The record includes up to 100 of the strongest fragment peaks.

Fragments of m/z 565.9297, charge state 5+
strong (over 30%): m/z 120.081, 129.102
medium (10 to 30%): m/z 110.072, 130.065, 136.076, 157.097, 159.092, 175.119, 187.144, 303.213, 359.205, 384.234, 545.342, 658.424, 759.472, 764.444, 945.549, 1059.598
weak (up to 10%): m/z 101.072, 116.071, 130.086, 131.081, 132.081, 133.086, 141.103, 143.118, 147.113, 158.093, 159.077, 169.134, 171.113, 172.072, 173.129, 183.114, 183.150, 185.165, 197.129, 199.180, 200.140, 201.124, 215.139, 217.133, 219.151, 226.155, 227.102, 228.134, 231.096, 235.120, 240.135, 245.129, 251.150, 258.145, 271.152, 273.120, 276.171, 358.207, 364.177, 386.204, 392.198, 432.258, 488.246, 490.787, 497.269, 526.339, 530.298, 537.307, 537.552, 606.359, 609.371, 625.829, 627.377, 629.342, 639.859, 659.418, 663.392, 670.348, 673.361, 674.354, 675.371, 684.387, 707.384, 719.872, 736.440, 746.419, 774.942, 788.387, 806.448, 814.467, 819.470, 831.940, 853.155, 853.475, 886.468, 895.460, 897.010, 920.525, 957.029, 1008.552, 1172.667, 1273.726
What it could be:
1. LGVTGNIKIHPFFKTINWTLLEKR	confident, 99%
Modifications: none; Molecular formula: C134H213N35O32; Calculated mass: 2824.6116 Da; Explained intensity: 41%; Bonds covered: 13 of 23; Protein match: Protein kinase C delta type (PRKCD, Q05655); Residues: 591-614; Taxon: Homo sapiens; Measured neutral mass: 2824.612 Da; Residues the ladder does not order: L1-G2, V3-H10, P11-F12, F13-K14
Fragment annotation:
110.072,immonium H
120.081,immonium F
143.118,a2
158.093,y1-NH3
159.092,immonium W
171.113,b2
175.119,y1
240.135,internal GVT-H2O
258.145,internal GVT
273.120,internal TGN
303.213,y2
386.204,internal TGNI
392.198,internal PFF
432.258,y3
530.298,y8 2+
545.342,y4
658.424,y5
759.472,y6
774.942,y12 2+
897.010,y14 2+
945.549,y7
957.029,y15-NH3 2+
1059.598,y8
1172.667,y9
1273.726,y10

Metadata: Organism of origin: Homo sapiens. Sample details: material: peripheral blood mononuclear cells; treatment: inflammatory stimulation; extract: cytoplasmic protein fraction; method: Q Exactive, shotgun LC-MS/MS. Proteins were cut into peptides with trypsin. The fragmentation method was HCD.